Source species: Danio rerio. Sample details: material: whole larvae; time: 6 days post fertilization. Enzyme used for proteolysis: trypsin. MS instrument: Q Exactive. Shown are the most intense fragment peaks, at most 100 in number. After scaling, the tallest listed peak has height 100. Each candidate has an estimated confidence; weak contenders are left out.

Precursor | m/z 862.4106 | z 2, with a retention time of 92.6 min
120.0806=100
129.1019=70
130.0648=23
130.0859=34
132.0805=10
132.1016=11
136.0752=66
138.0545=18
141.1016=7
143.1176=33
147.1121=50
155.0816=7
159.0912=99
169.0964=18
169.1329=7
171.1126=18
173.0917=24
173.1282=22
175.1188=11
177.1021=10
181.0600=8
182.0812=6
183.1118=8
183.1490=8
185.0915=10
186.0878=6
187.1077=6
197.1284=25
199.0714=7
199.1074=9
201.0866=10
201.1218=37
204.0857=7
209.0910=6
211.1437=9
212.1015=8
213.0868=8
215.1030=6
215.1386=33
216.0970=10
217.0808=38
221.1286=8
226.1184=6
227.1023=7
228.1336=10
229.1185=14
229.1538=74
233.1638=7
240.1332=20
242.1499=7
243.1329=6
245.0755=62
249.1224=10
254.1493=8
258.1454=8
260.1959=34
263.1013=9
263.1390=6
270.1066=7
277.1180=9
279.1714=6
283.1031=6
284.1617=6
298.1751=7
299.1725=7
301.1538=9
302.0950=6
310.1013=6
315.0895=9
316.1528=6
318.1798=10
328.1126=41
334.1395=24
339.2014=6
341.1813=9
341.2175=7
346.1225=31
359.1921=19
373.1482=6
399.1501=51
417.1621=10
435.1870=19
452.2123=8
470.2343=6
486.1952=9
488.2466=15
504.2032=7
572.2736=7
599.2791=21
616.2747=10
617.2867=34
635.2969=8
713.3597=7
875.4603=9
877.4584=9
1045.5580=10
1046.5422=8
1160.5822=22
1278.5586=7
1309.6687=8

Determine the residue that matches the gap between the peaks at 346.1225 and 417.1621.
That is a gap of 71.0396, so it matches alanine (A) (residue mass 71.0371).

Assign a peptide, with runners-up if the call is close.
DETAFDAVKDDAWLK
ID confidence: very high

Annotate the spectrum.
120.0806 (imm. F), 159.0912 (imm. W), 129.1019 (y1-H2O), 245.0755 (b2), 399.1501 (b4-H2O), 147.1121 (y1), 328.1126 (b3-H2O), 217.0808 (a2), 260.1959 (y2), 130.0859 (y1-NH3), 346.1225 (b3), 334.1395 (internal-AFD), 1160.5822 (y10), 435.1870 (internal-TAFD), 1045.5580 (y9), 417.1621 (b4), 875.4603 (y7), 1278.5586 (b12), 302.0950 (internal-DDA), 373.1482 (internal-DAW)

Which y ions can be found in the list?
y1, y2, y7, y9 and y10.

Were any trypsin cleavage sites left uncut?
missed=1; after K9.